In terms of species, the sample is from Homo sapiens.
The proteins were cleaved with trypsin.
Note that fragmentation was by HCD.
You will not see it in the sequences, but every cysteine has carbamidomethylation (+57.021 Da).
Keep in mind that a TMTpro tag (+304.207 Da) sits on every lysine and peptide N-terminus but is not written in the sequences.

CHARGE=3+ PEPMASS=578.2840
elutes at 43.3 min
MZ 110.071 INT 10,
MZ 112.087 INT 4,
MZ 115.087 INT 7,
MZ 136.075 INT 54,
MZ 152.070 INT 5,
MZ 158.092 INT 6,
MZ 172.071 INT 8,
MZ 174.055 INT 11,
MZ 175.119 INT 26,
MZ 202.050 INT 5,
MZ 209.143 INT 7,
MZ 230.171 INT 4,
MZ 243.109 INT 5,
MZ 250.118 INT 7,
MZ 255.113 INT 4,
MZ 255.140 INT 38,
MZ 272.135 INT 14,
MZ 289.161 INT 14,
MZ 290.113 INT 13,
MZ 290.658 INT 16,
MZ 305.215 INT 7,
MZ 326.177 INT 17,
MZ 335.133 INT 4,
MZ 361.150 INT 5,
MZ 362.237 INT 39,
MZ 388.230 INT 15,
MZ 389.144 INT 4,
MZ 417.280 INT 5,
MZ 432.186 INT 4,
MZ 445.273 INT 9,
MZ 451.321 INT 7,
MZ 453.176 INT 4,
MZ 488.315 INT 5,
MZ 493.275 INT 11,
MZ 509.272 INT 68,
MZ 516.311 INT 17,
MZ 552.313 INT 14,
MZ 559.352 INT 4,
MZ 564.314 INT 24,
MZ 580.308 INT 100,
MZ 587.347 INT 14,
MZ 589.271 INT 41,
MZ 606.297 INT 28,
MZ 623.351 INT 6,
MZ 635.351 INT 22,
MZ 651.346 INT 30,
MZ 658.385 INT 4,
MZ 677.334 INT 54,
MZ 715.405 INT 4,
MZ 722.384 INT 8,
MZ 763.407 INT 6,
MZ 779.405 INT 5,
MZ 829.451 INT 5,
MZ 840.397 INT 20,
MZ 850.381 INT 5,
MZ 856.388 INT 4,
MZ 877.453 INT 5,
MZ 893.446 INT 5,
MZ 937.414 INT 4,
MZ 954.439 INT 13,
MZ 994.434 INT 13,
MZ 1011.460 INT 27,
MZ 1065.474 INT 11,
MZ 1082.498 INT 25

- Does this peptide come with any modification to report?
  Yes. On the peptide: oxidation on M2 and dioxidation on W10.

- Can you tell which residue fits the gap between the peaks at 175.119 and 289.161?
  The spacing of 114.042 matches asparagine (N), whose residue mass is 114.043.

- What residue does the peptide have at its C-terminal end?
  Arginine, R.

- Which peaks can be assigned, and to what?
  y1 +R at 175.12, y2 +N at 289.16, y3 +V at 388.23, y4 +W[+31.9898] at 606.30, y5 +A at 677.33, y6 +Y at 840.40, y7 +N at 954.44, y8 +G at 1011.46, y9 +A at 1082.50, b1 +G at 362.24, b2 +M[+15.9949] at 509.27, b3 +A at 580.31, b4 +A at 651.35, b5 +A at 722.38, b6 +G at 779.41, b7 +N at 893.45, y1-NH3 at 158.09, y2-NH3 at 272.14, y4-NH3 at 589.27, y7-NH3 at 937.41, y8-NH3 at 994.43, y9-NH3 at 1065.47, b2-CH4SO at 445.27, b3-CH4SO at 516.31, b4-CH4SO at 587.35, b5-CH4SO at 658.39, b6-CH4SO at 715.41, b7-CH4SO at 829.45, a3 at 552.31, a4 at 623.35, internal GN at 172.07, internal AGN at 243.11, internal AW[+31.9898] at 290.11, internal GNY at 335.13, internal M[+15.9949]AAA at 361.15, internal W[+31.9898]VN at 432.19, internal YAW[+31.9898] at 453.18, immonium R-NH3 at 112.09, immonium Y at 136.08, intact tag at 305.22

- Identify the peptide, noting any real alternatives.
  GM[+15.9949]AAAGNYAW[+31.9898]VNR
Certainty: high, 90%
Alternative assignments: none close

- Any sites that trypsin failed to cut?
  Missed sites: 0.

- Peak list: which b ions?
  b1, b2, b3, b4, b5, b6 and b7.

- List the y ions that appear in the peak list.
  y1, y2, y3, y4, y5, y6, y7, y8 and y9.

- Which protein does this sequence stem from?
  RNA-splicing ligase RtcB homolog (RTCB, Q9Y3I0), residues 309 to 321.